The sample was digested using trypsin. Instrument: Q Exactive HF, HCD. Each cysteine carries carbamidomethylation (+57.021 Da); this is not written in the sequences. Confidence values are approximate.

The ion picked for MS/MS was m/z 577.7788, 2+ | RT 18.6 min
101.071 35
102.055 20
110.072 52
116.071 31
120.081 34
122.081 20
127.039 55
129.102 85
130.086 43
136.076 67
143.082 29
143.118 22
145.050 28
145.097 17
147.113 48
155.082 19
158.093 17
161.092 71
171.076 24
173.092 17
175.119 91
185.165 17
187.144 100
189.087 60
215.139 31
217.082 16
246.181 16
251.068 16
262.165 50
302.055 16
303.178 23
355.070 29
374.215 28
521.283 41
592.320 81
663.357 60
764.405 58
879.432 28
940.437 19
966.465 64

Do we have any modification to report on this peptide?
No, none to report.

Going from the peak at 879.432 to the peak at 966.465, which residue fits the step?
Peak-to-peak difference 87.033; matches serine (S), residue mass 87.032.

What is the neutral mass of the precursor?
1153.543 Da, i.e. (m/z − 1.00728) × 2.

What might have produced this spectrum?
TSSDTAAFAGAR
Match probability: 0.99
Other possibilities: -

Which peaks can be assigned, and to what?
y1 +R at 175.119; y3 +GA at 303.178; y4 +A at 374.215; y5 +F at 521.283; y6 +A at 592.320; y7 +A at 663.357; y8 +T at 764.405; y9 +D at 879.432; y10 +S at 966.465; b2 +TS at 189.087; y1-17 at 158.093; b2-18 at 171.076; a2 at 161.092; internal AA at 143.082; internal TA-28 at 145.097; internal TA-18 at 155.082; internal TA at 173.092; internal DT at 217.082; imm. F at 120.081

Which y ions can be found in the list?
y1, y3, y4, y5, y6, y7, y8, y9 and y10.

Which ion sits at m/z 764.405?
The m/z 764.405 peak is y8, meaning the last 8 residues (TAAFAGAR), charge 1+.

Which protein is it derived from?
SHSP domain-containing protein (CFC21_051729, A0A9R1K5V0, Triticum aestivum), residues 41 to 52; it is shared, with other genes numbering 8.